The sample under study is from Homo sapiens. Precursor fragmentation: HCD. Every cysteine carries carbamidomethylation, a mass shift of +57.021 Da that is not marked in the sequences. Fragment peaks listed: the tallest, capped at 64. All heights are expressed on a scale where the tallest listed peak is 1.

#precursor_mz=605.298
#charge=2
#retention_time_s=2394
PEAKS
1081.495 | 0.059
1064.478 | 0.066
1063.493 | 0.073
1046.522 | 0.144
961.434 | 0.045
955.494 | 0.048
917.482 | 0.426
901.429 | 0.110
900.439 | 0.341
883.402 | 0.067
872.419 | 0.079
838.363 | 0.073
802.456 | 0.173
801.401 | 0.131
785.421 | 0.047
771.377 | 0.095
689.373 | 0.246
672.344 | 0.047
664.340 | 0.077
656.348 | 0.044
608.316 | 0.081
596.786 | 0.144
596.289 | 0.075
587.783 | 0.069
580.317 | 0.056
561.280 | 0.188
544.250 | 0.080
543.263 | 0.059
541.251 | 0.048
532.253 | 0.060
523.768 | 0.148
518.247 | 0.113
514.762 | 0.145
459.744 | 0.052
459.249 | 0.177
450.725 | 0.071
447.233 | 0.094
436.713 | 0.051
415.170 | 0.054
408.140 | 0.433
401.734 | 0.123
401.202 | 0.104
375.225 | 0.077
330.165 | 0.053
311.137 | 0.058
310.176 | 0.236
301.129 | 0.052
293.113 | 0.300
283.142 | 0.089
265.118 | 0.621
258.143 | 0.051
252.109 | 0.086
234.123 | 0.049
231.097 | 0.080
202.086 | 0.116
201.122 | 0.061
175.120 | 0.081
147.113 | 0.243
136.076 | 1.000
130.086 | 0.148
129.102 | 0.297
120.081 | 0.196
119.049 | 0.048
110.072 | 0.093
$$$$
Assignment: YEDLKNHYK (very strong)
Formula: C55H80N14O17
Matched intensity: 68%
Protein: Multiple inositol polyphosphate phosphatase 1 (MINPP1, Q9UNW1)
Neutral mass: 1208.581 Da
Order not shown by the fragments: none
Fragment annotation: imm. H at 110.072 | y1-H2O at 129.102 | y1-NH3 at 130.086 | imm. Y at 136.076 | y1 at 147.113 | int. NH at 252.109 | a2 at 265.118 | b2 at 293.113 | int. HY at 301.129 | y2 at 310.176 | y6 2+ at 401.734 | b3 at 408.140 | int. NHY at 415.170 | y3 at 447.233 | y7 2+ at 459.249 | y8-H2O 2+ at 514.762 | y8 2+ at 523.768 | b8 2+ at 532.253 | y4-NH3 at 544.250 | y4 at 561.280 | p-H2O 2+ at 596.289 | p-NH3 2+ at 596.786 | y5-NH3 at 672.344 | y5 at 689.373 | y6-NH3 at 785.421 | y6 at 802.456 | b7-NH3 at 883.402 | y7 at 917.482 | y8 at 1046.522 | b8 at 1063.493